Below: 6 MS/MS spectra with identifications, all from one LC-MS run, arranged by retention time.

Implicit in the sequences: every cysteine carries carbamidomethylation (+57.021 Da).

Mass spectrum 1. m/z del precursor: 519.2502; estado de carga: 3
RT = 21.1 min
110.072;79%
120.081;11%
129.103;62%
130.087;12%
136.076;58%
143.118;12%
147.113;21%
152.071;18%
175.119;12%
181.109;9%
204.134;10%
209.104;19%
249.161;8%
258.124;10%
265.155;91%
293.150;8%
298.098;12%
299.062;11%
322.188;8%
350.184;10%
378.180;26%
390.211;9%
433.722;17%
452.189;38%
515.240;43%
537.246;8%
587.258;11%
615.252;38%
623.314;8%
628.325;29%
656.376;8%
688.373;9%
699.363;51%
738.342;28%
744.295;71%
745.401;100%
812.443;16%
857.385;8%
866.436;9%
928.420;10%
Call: HADAGYEIAIHCAK
Certainty: 99%
Calculated mass: 1554.7249 Da
Mass error: +2.5 ppm
Matched intensity: 63%
Measured neutral mass: 1554.729 Da
Assigned peaks: Imm-H = 110.072 | y1-H2O = 129.103 | y1-NH3 = 130.087 | Imm-Y = 136.076 | y1 = 147.113 | a2 = 181.109 | b2 = 209.104 | y4++ = 258.124 | int(HC) = 298.098 | int(AIH) = 322.188 | y6++ = 350.184 | y3 = 378.180 | b5 = 452.189 | y4 = 515.240 | a6 = 587.258 | b6 = 615.252 | y5 = 628.325 | y6 = 699.363 | b7 = 744.295 | y7 = 812.443 | b8 = 857.385 | b9 = 928.420

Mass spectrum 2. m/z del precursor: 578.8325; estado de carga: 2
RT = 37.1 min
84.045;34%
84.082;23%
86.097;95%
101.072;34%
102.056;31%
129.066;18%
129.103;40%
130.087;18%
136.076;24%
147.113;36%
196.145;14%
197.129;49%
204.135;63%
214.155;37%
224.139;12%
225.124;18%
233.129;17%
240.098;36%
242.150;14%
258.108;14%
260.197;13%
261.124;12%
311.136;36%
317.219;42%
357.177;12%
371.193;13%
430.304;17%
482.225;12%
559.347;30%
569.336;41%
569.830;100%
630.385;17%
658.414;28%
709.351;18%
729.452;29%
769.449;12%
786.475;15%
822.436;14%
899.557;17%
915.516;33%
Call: QLEQVEILGK
Certainty: 99%
Calculated mass: 1155.6499 Da
Mass error: +0.4 ppm
Matched intensity: 75%
Measured neutral mass: 1155.650 Da
Assigned peaks: Imm-E-H2O = 84.045 | Imm-K-NH3 = 84.082 | Imm-L/I = 86.097 | a1 = 101.072 | Imm-E = 102.056 | y1-H2O = 129.103 | y1-NH3 = 130.087 | y1 = 147.113 | y2 = 204.135 | a2 = 214.155 | b2-H2O = 224.139 | b2-NH3 = 225.124 | int(EQ-H2O) = 240.098 | b2 = 242.150 | int(EQ) = 258.108 | y3 = 317.219 | int(EQV) = 357.177 | b3 = 371.193 | y4 = 430.304 | b4-NH3 = 482.225 | y5 = 559.347 | parent-H2O++ = 569.830 | y6 = 658.414 | b6-H2O = 709.351 | y7-NH3 = 769.449 | y7 = 786.475 | b7-H2O = 822.436 | y8 = 915.516

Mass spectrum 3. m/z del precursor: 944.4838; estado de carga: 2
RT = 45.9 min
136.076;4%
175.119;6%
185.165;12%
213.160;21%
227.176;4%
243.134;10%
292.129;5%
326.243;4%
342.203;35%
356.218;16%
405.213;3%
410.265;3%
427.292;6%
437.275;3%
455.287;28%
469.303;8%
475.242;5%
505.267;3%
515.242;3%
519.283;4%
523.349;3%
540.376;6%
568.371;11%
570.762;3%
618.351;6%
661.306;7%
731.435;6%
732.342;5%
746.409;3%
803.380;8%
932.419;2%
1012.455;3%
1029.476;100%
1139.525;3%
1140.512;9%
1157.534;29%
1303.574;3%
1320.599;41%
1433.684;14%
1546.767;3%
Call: VLELLYQPEAAGEYHR
Certainty: 99%
Calculated mass: 1886.9527 Da
Mass error: +0.2 ppm
Matched intensity: 95%
Measured neutral mass: 1886.953 Da
Assigned peaks: Imm-Y = 136.076 | y1 = 175.119 | a2 = 185.165 | b2 = 213.160 | int(LL) = 227.176 | int(LE) = 243.134 | int(YQ) = 292.129 | b3 = 342.203 | int(LEL) = 356.218 | int(LYQ) = 405.213 | a4 = 427.292 | b4-H2O = 437.275 | b4 = 455.287 | int(LELL) = 469.303 | y3 = 475.242 | y9++ = 515.242 | int(ELLY) = 519.283 | a5 = 540.376 | b5 = 568.371 | y10-NH3++ = 570.762 | y5 = 661.306 | b6 = 731.435 | y6 = 732.342 | y7 = 803.380 | y8 = 932.419 | y9-NH3 = 1012.455 | y9 = 1029.476 | y10-H2O = 1139.525 | y10-NH3 = 1140.512 | y10 = 1157.534 | y11-NH3 = 1303.574 | y11 = 1320.599 | y12 = 1433.684 | y13 = 1546.767

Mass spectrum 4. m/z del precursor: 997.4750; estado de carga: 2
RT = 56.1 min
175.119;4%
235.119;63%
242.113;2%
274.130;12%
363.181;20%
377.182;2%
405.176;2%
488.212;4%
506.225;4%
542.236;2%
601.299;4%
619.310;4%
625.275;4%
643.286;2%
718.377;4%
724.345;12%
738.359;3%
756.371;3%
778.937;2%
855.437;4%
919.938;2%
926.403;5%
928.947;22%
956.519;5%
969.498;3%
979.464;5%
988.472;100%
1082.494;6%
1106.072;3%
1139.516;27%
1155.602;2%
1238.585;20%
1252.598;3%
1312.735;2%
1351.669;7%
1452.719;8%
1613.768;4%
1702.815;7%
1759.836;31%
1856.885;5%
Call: HPGSYTIVGGVSDVFDMGR
Certainty: 99%
Calculated mass: 1992.9364 Da
Mass error: -0.5 ppm
Matched intensity: 91%
Measured neutral mass: 1992.935 Da
Assigned peaks: y1 = 175.119 | b2 = 235.119 | int(PGS) = 242.113 | b3-H2O = 274.130 | y3 = 363.181 | int(PGSY) = 405.176 | int(PGSYT) = 506.225 | b5 = 542.236 | int(PGSYTI) = 619.310 | y5 = 625.275 | b6 = 643.286 | y6 = 724.345 | b7-H2O = 738.359 | b7 = 756.371 | b8 = 855.437 | y18-H2O++ = 919.938 | y8 = 926.403 | y18++ = 928.947 | parent-H2O++ = 988.472 | y10 = 1082.494 | y11 = 1139.516 | y12 = 1238.585 | b13-H2O = 1252.598 | y13 = 1351.669 | y14 = 1452.719 | b16-H2O = 1613.768 | y16 = 1702.815 | y17 = 1759.836 | y18 = 1856.885

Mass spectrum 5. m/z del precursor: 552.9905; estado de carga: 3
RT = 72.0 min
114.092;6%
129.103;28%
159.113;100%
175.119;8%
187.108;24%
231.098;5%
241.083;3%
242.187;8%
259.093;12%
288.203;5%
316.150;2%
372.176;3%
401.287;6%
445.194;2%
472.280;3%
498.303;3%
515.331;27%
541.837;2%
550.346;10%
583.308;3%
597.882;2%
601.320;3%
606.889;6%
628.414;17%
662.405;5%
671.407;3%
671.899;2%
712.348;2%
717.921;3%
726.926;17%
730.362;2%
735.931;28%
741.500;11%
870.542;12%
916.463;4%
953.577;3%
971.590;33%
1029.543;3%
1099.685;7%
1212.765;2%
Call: SVEELKTELLNLLR
Certainty: 99%
Calculated mass: 1655.9458 Da
Mass error: +2.3 ppm
Matched intensity: 89%
Measured neutral mass: 1655.950 Da
Assigned peaks: a2 = 159.113 | y1 = 175.119 | b2 = 187.108 | int(TE) = 231.098 | int(EE-H2O) = 241.083 | int(LK) = 242.187 | int(EE) = 259.093 | y2 = 288.203 | b3 = 316.150 | int(EEL) = 372.176 | y3 = 401.287 | b4 = 445.194 | int(ELKT) = 472.280 | y4-NH3 = 498.303 | y4 = 515.331 | y9-NH3++ = 541.837 | y9++ = 550.346 | y10-H2O++ = 597.882 | y10++ = 606.889 | y5 = 628.414 | y11-H2O++ = 662.405 | y11++ = 671.407 | y11++ 13C = 671.899 | y12-H2O++ = 726.926 | y12++ = 735.931 | y6 = 741.500 | y7 = 870.542 | b8 = 916.463 | y8-H2O = 953.577 | y8 = 971.590 | b9 = 1029.543 | y9 = 1099.685 | y10 = 1212.765

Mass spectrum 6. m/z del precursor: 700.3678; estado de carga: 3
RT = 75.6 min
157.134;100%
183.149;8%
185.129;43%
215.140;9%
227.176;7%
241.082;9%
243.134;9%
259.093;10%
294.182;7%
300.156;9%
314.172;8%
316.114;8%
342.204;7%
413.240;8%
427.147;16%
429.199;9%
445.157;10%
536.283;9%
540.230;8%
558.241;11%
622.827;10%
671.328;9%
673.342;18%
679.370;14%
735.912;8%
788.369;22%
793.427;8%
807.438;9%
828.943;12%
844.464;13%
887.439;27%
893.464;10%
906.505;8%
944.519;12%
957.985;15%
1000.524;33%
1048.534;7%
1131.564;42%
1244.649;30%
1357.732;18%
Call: ALEEADILLMLVDHNQFK
Certainty: 99%
Calculated mass: 2098.0769 Da
Mass error: +2.2 ppm
Matched intensity: 84%
Measured neutral mass: 2098.082 Da
Assigned peaks: a2 = 157.134 | b2 = 185.129 | int(LE-CO) = 215.140 | int(IL) = 227.176 | int(EE-H2O) = 241.082 | int(LE) = 243.134 | int(EE) = 259.093 | y2 = 294.182 | int(ADI) = 300.156 | b3 = 314.172 | int(EAD) = 316.114 | int(DIL) = 342.204 | int(ADIL) = 413.240 | int(EADI) = 429.199 | int(EEAD) = 445.157 | y4 = 536.283 | y10++ = 622.827 | y5 = 673.342 | y11++ = 679.370 | y12++ = 735.912 | y6 = 788.369 | y13++ = 793.427 | y14++ = 828.943 | y7 = 887.439 | y15++ = 893.464 | y16++ = 957.985 | y8 = 1000.524 | y9 = 1131.564 | y10 = 1244.649 | y11 = 1357.732

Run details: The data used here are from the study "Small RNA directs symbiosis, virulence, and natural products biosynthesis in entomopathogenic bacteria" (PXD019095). Sample species: Photorhabdus laumondii. enzyme=trypsin. Acquisition was done on Q Exactive.